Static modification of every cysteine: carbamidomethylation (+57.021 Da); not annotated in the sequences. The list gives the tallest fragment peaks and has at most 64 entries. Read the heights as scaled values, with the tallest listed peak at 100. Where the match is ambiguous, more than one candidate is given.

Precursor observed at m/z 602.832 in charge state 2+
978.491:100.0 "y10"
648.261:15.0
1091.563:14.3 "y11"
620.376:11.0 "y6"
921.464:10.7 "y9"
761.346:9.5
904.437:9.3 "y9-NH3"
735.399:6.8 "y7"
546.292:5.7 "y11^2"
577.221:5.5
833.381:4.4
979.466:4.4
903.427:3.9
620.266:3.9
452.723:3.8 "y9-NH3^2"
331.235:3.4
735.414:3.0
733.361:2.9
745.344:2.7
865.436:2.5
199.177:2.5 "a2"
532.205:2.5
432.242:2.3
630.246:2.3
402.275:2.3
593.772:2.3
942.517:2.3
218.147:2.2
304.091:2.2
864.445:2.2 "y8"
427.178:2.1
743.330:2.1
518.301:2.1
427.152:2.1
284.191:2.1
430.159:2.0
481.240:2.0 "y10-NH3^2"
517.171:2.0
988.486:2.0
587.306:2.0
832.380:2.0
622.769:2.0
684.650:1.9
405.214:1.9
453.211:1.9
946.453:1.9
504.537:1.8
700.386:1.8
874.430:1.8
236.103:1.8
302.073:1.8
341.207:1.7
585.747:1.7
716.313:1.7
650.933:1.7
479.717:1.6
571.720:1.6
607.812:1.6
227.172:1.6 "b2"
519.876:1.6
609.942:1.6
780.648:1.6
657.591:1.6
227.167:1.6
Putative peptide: IIGGEDGFVKGL (99%)
PTMs: none
Theoretical neutral mass: 1203.6499 Da
Cleavages seen: 6 of 11
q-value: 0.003
Observed mass: 1203.649 Da
Specificity: one end was not made by the enzyme
Order not shown by the fragments: G7-L12

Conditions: Taxonomy: Candidatus Lokiarchaeum ossiferum. Recorded for this sample: material: formaldehyde-crosslinked cell lysate; treatment: anti-Lokiactin antibody pull-down; extract: immunoprecipitation, on-bead digest. Proteins were cut into peptides with trypsin. The mass spectrometer used for acquisition was timsTOF HT.